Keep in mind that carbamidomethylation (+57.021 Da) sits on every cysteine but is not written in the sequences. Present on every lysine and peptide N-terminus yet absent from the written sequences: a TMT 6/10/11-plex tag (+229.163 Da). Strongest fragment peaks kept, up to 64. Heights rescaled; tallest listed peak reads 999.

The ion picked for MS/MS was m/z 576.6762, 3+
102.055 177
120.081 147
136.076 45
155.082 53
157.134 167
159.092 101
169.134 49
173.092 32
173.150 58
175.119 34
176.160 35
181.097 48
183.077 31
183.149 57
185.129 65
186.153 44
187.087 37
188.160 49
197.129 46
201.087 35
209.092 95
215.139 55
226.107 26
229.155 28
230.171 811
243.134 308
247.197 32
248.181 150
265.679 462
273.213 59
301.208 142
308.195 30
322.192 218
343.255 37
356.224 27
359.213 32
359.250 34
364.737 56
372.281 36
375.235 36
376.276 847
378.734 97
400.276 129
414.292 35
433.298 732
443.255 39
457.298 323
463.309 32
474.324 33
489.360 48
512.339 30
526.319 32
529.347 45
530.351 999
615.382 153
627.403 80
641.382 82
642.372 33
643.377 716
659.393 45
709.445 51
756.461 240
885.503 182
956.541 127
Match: AVGWLEALEPGK
Assignment confidence: 99%
Not ruled out: none close
Mods: only the fixed ones; Intensity explained: 79%; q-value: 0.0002; Residues the ladder does not order: none
Ion assignments: 530.351 -> y3; 376.276 -> y1; 230.171 -> tag ion; 433.298 -> y2; 643.377 -> b4; 265.679 -> y3²⁺; 457.298 -> b3; 243.134 -> internal LE; 756.461 -> b5; 885.503 -> b6; 102.055 -> imm E; 157.134 -> internal AL-CO; 615.382 -> a4; 301.208 -> b1; 400.276 -> b2; 956.541 -> b7; 159.092 -> imm W; 641.382 -> y4-H2O; 185.129 -> internal AL; 273.213 -> a1; 215.139 -> internal LE-CO; 155.082 -> internal PG; 659.393 -> y4; 372.281 -> a2; 201.087 -> internal EA; 359.250 -> y1-NH3; 642.372 -> y4-NH3; 173.092 -> internal EA-CO; 183.077 -> internal EA-H2O; 512.339 -> y3-H2O

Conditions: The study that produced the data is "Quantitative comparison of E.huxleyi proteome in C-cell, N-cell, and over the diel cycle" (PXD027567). Sample species: Emiliania huxleyi. Protein cleavage by trypsin. The peptide ions were fragmented by HCD; the mass spectrometer was Q Exactive HF.